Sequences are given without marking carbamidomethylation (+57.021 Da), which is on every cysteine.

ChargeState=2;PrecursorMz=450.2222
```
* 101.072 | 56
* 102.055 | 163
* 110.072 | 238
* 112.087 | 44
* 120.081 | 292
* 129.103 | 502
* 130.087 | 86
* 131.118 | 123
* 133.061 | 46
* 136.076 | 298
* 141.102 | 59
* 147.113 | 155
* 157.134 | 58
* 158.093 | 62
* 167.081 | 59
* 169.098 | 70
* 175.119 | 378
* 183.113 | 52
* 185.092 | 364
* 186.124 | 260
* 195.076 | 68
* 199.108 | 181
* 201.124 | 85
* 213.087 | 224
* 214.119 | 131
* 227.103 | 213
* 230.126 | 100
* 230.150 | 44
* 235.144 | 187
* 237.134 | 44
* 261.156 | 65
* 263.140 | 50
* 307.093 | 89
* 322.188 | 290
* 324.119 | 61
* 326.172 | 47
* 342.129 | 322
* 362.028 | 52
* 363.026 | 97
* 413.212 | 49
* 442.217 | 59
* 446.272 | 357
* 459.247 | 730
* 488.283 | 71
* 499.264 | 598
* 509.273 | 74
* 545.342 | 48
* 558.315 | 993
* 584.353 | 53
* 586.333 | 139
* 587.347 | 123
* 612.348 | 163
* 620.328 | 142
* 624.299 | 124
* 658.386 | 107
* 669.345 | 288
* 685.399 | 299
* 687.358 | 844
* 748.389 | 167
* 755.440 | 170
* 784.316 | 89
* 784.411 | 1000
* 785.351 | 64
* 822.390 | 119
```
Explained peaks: 784.411 y6; 558.315 y4; 687.358 y5; 459.247 y3; 175.119 y1; 185.092 a2; 342.129 b3; 120.081 imm(F); 322.188 y2; 669.345 y5-H2O; 110.072 imm(H); 213.087 b2; 227.103 internal PE; 199.108 internal PE-CO; 102.055 imm(E); 195.076 b2-H2O; 158.093 y1-NH3; 324.119 b3-H2O; 442.217 y3-NH3; 326.172 internal PEV; 237.134 internal VH; 112.087 imm(R-NH3)
Best match: DPEVHFR
Conf.: 0.99
Error: +0.1 ppm; Explained intensity: 55%; Cleavages seen: 6 of 6; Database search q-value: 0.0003; Protein: Clathrin heavy chain (Tb10.70.0830, Q38B01); Residues whose order the peaks leave open: none

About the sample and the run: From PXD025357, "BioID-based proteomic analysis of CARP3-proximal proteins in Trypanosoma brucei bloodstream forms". Source species: Trypanosoma brucei. Peptides were generated by digestion with trypsin. The measurements were made on Q Exactive. Note that fragments of known charge are reported as if singly charged.